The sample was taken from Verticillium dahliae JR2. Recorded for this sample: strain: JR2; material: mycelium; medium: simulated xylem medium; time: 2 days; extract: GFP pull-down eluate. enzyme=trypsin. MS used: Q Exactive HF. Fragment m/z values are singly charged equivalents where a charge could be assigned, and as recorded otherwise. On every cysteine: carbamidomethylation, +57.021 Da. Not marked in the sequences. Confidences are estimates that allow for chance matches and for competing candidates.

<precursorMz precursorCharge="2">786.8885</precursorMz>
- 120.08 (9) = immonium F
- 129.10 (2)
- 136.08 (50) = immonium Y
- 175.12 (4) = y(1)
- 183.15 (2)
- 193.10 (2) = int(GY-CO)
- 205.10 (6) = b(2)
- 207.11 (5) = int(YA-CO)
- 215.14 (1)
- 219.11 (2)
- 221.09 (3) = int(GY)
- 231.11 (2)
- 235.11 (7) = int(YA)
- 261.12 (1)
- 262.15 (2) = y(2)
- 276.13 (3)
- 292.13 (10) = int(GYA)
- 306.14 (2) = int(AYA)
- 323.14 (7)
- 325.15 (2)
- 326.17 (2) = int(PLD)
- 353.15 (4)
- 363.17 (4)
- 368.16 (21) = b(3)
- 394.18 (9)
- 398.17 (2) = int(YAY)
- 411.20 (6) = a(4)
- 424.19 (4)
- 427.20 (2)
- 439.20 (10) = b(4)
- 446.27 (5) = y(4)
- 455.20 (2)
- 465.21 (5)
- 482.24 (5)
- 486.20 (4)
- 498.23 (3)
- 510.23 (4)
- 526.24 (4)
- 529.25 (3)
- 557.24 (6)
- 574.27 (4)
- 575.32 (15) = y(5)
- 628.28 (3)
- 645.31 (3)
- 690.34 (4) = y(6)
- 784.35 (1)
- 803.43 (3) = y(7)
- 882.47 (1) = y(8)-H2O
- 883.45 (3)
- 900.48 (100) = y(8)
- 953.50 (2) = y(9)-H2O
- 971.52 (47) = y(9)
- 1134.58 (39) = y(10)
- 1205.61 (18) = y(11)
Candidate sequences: {"FGYAYAPLDEALSR": 0.99}
Molecular formula: C73H105N17O22
Monoisotopic mass: 1571.7620 Da
Mass error: +0.3 ppm
Intensity explained: 80%
Bonds covered: 11 of 13
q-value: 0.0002
Source protein: Imidazoleglycerol-phosphate dehydratase (BJF96_g6060, A0A2J8EYZ5)
Protein positions: 123-136
Neutral mass: 1571.762 Da
Order taken from the database: F1-G2, A11-L12